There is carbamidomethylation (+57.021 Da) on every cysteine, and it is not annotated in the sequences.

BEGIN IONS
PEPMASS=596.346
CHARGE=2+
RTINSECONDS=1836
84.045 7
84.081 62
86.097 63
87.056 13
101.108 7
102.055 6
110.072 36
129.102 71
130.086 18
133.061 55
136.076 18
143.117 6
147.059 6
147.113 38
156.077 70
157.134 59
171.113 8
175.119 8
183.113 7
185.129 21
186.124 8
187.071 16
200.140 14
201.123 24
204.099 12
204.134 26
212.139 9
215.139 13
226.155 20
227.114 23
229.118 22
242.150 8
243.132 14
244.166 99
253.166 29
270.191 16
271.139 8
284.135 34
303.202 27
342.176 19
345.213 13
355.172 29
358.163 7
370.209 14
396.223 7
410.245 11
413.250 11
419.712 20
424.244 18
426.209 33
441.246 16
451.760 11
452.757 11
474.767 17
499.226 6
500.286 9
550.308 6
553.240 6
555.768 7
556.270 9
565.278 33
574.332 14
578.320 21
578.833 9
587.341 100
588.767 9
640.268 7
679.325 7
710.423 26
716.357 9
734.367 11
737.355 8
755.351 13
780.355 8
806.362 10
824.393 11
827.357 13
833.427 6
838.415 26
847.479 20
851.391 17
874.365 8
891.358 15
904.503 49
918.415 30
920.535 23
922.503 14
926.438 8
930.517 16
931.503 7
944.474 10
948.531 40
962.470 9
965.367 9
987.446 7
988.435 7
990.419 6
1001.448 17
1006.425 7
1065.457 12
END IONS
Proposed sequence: LRPLTEHTPK, 99%
PTMs: none | Elemental formula: C53H90N16O15 | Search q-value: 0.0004 | Source protein: Glucose-1-phosphate cytidylyltransferase (PBR_1275, D8DTM4) | Protein positions: 14-23 | Organism: Segatella baroniae | Residues the ladder does not order: L1-R2, P3-E6
Fragment annotation:
84.045: imm(E-H2O)
84.081: imm(K-NH3)
86.097: imm(L/I)
101.108: imm(K)
102.055: imm(E)
110.072: imm(H)
129.102: y1-H2O
130.086: y1-NH3
147.113: y1
226.155: y2-H2O
244.166: y2
253.166: b2-NH3
270.191: b2
345.213: y3
424.244: b7(2+)
474.767: b8(2+)
587.341: parent-H2O(2+)
710.423: b6
847.479: b7
904.503: y8-H2O
920.535: a8
922.503: y8
930.517: b8-H2O
931.503: b8-NH3
948.531: b8

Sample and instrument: Sample organism: Segatella baroniae B14. Sample conditions: strain: B14; material: cells; medium: M2-B. The peptides result from digestion with trypsin. Data were collected with HCD fragmentation on Q Exactive HF.